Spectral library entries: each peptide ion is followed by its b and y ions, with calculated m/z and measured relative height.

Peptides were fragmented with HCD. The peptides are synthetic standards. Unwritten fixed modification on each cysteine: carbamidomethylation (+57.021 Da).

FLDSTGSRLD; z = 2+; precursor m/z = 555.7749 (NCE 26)
<pre>
MZ = 247.129 h = 1 ann = y2
MZ = 261.160 h = 25 ann = b2
MZ = 376.187 h = 13 ann = b3
MZ = 403.230 h = 1 ann = y3
MZ = 432.714 h = 2 ann = b8(2+)
MZ = 463.219 h = 3 ann = b4
MZ = 482.241 h = 2 ann = y9(2+)
MZ = 489.256 h = 1 ann = b9(2+)
MZ = 490.262 h = 3 ann = y4
MZ = 547.283 h = 23 ann = y5
MZ = 648.331 h = 15 ann = y6
MZ = 735.363 h = 27 ann = y7
MZ = 850.390 h = 100 ann = y8
MZ = 864.421 h = 2 ann = b8
MZ = 963.474 h = 9 ann = y9
</pre>

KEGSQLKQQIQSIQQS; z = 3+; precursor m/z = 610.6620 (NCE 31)
<pre>
MZ = 106.050 h = 42 ann = y1
MZ = 234.108 h = 74 ann = y2
MZ = 258.145 h = 3 ann = b2
MZ = 315.166 h = 3 ann = b3
MZ = 362.167 h = 13 ann = y3
MZ = 402.198 h = 6 ann = b4
MZ = 450.251 h = 6 ann = b8(2+)
MZ = 514.280 h = 39 ann = b9(2+)
MZ = 530.257 h = 19 ann = b5
MZ = 570.822 h = 52 ann = b10(2+)
MZ = 634.852 h = 55 ann = b11(2+)
MZ = 643.341 h = 48 ann = b6
MZ = 678.367 h = 100 ann = b12(2+)
MZ = 734.910 h = 74 ann = b13(2+)
MZ = 771.436 h = 19 ann = b7
MZ = 798.939 h = 58 ann = b14(2+)
MZ = 851.442 h = 10 ann = y15(2+)
MZ = 899.495 h = 10 ann = b8
MZ = 1027.553 h = 10 ann = b9
MZ = 1140.637 h = 13 ann = b10
MZ = 1268.696 h = 6 ann = b11
</pre>

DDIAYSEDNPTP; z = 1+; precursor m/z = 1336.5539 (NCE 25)
<pre>
MZ = 314.171 h = 72 ann = y3
MZ = 344.145 h = 34 ann = b3
MZ = 415.182 h = 75 ann = b4
MZ = 428.214 h = 52 ann = y4
MZ = 578.246 h = 100 ann = b5
MZ = 665.278 h = 32 ann = b6
MZ = 759.316 h = 49 ann = y7
MZ = 794.320 h = 34 ann = b7
MZ = 909.347 h = 54 ann = b8
MZ = 922.379 h = 31 ann = y8
MZ = 1023.390 h = 99 ann = b9
MZ = 1221.491 h = 50 ann = b11
</pre>

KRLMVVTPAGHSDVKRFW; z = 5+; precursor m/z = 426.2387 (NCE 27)
<pre>
MZ = 205.097 h = 7 ann = y1
MZ = 243.160 h = 1 ann = b6(3+)
MZ = 265.168 h = 1 ann = b4(2+)
MZ = 314.702 h = 9 ann = b5(2+)
MZ = 318.684 h = 4 ann = y4(2+)
MZ = 352.166 h = 2 ann = y2
MZ = 358.854 h = 5 ann = y8(3+)
MZ = 364.236 h = 12 ann = b6(2+)
MZ = 368.219 h = 100 ann = y5(2+)
MZ = 377.861 h = 2 ann = y9(3+)
MZ = 414.760 h = 22 ann = b7(2+)
MZ = 426.576 h = 2 ann = b12(3+)
MZ = 433.891 h = 49 ann = y11(3+)
MZ = 463.286 h = 2 ann = b8(2+)
MZ = 464.919 h = 10 ann = b13(3+)
MZ = 467.574 h = 12 ann = y12(3+)
MZ = 469.248 h = 7 ann = y7(2+)
MZ = 508.267 h = 10 ann = y3
MZ = 527.315 h = 1 ann = b10(2+)
MZ = 537.778 h = 11 ann = y8(2+)
MZ = 566.288 h = 26 ann = y9(2+)
MZ = 601.807 h = 23 ann = y10(2+)
MZ = 628.396 h = 10 ann = b5
MZ = 636.362 h = 11 ann = y4
MZ = 650.333 h = 41 ann = y11(2+)
MZ = 700.857 h = 7 ann = y12(2+)
MZ = 727.465 h = 4 ann = b6
MZ = 735.430 h = 2 ann = y5
MZ = 750.391 h = 1 ann = y13(2+)
MZ = 828.512 h = 2 ann = b7
MZ = 850.457 h = 2 ann = y6
MZ = 937.489 h = 4 ann = y7
</pre>

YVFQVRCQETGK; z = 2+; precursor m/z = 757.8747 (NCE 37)
<pre>
MZ = 147.113 h = 44 ann = y1
MZ = 204.134 h = 86 ann = y2
MZ = 263.139 h = 96 ann = b2
MZ = 305.182 h = 68 ann = y3
MZ = 410.207 h = 13 ann = b3
MZ = 434.225 h = 12 ann = y4
MZ = 538.266 h = 9 ann = b4
MZ = 553.275 h = 6 ann = y9(2+)
MZ = 562.283 h = 4 ann = y5
MZ = 626.809 h = 40 ann = y10(2+)
MZ = 637.334 h = 4 ann = b5
MZ = 676.343 h = 14 ann = y11(2+)
MZ = 722.314 h = 12 ann = y6
MZ = 793.436 h = 12 ann = b6
MZ = 878.415 h = 32 ann = y7
MZ = 953.466 h = 5 ann = b7
MZ = 977.483 h = 42 ann = y8
MZ = 1081.525 h = 9 ann = b8
MZ = 1105.542 h = 38 ann = y9
MZ = 1210.567 h = 30 ann = b9
MZ = 1252.610 h = 100 ann = y10
MZ = 1311.615 h = 5 ann = b10
MZ = 1351.679 h = 10 ann = y11
MZ = 1368.636 h = 6 ann = b11
</pre>

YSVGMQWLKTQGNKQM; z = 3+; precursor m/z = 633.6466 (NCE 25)
<pre>
MZ = 136.075 h = 51 ann = imm. Y
MZ = 150.058 h = 4 ann = y1
MZ = 251.103 h = 36 ann = b2
MZ = 278.117 h = 5 ann = y2
MZ = 350.171 h = 3 ann = b3
MZ = 403.695 h = 2 ann = y7(2+)
MZ = 407.193 h = 8 ann = b4
MZ = 467.742 h = 8 ann = y8(2+)
MZ = 520.255 h = 4 ann = y4
MZ = 524.284 h = 6 ann = y9(2+)
MZ = 547.279 h = 6 ann = b9(2+)
MZ = 577.276 h = 8 ann = y5
MZ = 597.802 h = 2 ann = b10(2+)
MZ = 617.324 h = 16 ann = y10(2+)
MZ = 681.353 h = 17 ann = y11(2+)
MZ = 746.874 h = 14 ann = y12(2+)
MZ = 747.364 h = 12 ann = b13(2+)
MZ = 775.384 h = 100 ann = y13(2+)
MZ = 806.383 h = 6 ann = y7
MZ = 811.411 h = 2 ann = b14(2+)
MZ = 824.919 h = 79 ann = y14(2+)
MZ = 868.435 h = 56 ann = y15(2+)
MZ = 875.441 h = 4 ann = b15(2+)
MZ = 934.477 h = 4 ann = y8
MZ = 1093.550 h = 3 ann = b9
MZ = 1233.641 h = 2 ann = y10
</pre>

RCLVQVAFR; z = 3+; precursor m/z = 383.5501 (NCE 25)
<pre>
MZ = 159.073 h = 5 ann = b2(2+)
MZ = 175.119 h = 24 ann = y1
MZ = 197.116 h = 2 ann = y3(2+)
MZ = 215.615 h = 6 ann = b3(2+)
MZ = 246.650 h = 2 ann = y4(2+)
MZ = 265.149 h = 9 ann = b4(2+)
MZ = 310.679 h = 2 ann = y5(2+)
MZ = 317.139 h = 35 ann = b2
MZ = 322.187 h = 23 ann = y2
MZ = 329.179 h = 7 ann = b5(2+)
MZ = 393.224 h = 88 ann = y3
MZ = 430.223 h = 100 ann = b3
MZ = 492.293 h = 99 ann = y4
MZ = 529.292 h = 91 ann = b4
MZ = 620.352 h = 60 ann = y5
MZ = 657.350 h = 47 ann = b5
MZ = 756.419 h = 3 ann = b6
</pre>

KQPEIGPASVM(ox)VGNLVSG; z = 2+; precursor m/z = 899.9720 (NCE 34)
<pre>
MZ = 163.071 h = 40 ann = y2
MZ = 257.161 h = 100 ann = b2
MZ = 262.140 h = 21 ann = y3
MZ = 454.745 h = 13 ann = b9(2+)
MZ = 483.256 h = 38 ann = b4
MZ = 504.280 h = 13 ann = b10(2+)
MZ = 577.797 h = 75 ann = b11(2+)
MZ = 596.340 h = 85 ann = b5
MZ = 627.332 h = 25 ann = b12(2+)
MZ = 653.362 h = 43 ann = b6
MZ = 655.842 h = 21 ann = b13(2+)
MZ = 712.864 h = 34 ann = b14(2+)
MZ = 769.406 h = 66 ann = b15(2+)
MZ = 821.452 h = 49 ann = b8
MZ = 891.460 h = 13 ann = y9
MZ = 908.484 h = 43 ann = b9
MZ = 1007.552 h = 81 ann = b10
MZ = 1154.587 h = 70 ann = b11
MZ = 1253.656 h = 19 ann = b12
MZ = 1310.677 h = 11 ann = b13
MZ = 1424.720 h = 9 ann = b14
</pre>

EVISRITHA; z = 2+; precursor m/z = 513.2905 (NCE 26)
<pre>
MZ = 227.114 h = 46 ann = y2
MZ = 229.118 h = 40 ann = b2
MZ = 328.162 h = 13 ann = y3
MZ = 342.202 h = 3 ann = b3
MZ = 399.235 h = 31 ann = y7(2+)
MZ = 441.246 h = 5 ann = y4
MZ = 448.769 h = 21 ann = y8(2+)
MZ = 468.767 h = 71 ann = b8(2+)
MZ = 585.336 h = 7 ann = b5
MZ = 597.347 h = 5 ann = y5
MZ = 684.379 h = 47 ann = y6
MZ = 698.420 h = 11 ann = b6
MZ = 797.463 h = 100 ann = y7
MZ = 799.467 h = 70 ann = b7
MZ = 896.531 h = 4 ann = y8
</pre>

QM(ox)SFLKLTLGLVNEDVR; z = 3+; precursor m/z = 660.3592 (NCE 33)
<pre>
MZ = 175.119 h = 15 ann = y1
MZ = 274.187 h = 99 ann = y2
MZ = 276.101 h = 9 ann = b2
MZ = 363.133 h = 1 ann = b3
MZ = 366.188 h = 3 ann = y6(2+)
MZ = 389.214 h = 11 ann = y3
MZ = 483.260 h = 1 ann = b8(2+)
MZ = 507.783 h = 2 ann = y9(2+)
MZ = 510.202 h = 3 ann = b4
MZ = 518.257 h = 13 ann = y4
MZ = 558.306 h = 1 ann = y10(2+)
MZ = 623.286 h = 8 ann = b5
MZ = 632.300 h = 99 ann = y5
MZ = 678.896 h = 6 ann = y12(2+)
MZ = 731.368 h = 71 ann = y6
MZ = 735.438 h = 2 ann = y13(2+)
MZ = 751.381 h = 3 ann = b6
MZ = 844.452 h = 25 ann = y7
MZ = 852.488 h = 6 ann = y15(2+)
MZ = 864.465 h = 3 ann = b7
MZ = 901.474 h = 100 ann = y8
MZ = 965.512 h = 2 ann = b8
MZ = 1014.558 h = 29 ann = y9
MZ = 1115.605 h = 19 ann = y10
MZ = 1228.690 h = 9 ann = y11
</pre>

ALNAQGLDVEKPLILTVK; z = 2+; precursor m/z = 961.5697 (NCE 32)
<pre>
MZ = 147.113 h = 29 ann = y1
MZ = 185.128 h = 36 ann = b2
MZ = 246.181 h = 26 ann = y2
MZ = 299.171 h = 96 ann = b3
MZ = 347.229 h = 46 ann = y3
MZ = 370.208 h = 71 ann = b4
MZ = 460.313 h = 36 ann = y4
MZ = 498.267 h = 11 ann = b5
MZ = 555.289 h = 15 ann = b6
MZ = 573.397 h = 10 ann = y5
MZ = 668.373 h = 12 ann = b7
MZ = 712.940 h = 20 ann = y13(2+)
MZ = 783.400 h = 14 ann = b8
MZ = 783.534 h = 77 ann = y7
MZ = 812.488 h = 16 ann = y15(2+)
MZ = 869.509 h = 39 ann = y16(2+)
MZ = 911.629 h = 33 ann = y8
MZ = 926.051 h = 10 ann = y17(2+)
MZ = 1011.511 h = 12 ann = b10
MZ = 1040.671 h = 44 ann = y9
MZ = 1139.740 h = 40 ann = y10
MZ = 1254.767 h = 68 ann = y11
MZ = 1367.851 h = 14 ann = y12
MZ = 1424.872 h = 100 ann = y13
MZ = 1552.931 h = 20 ann = y14
MZ = 1623.968 h = 10 ann = y15
</pre>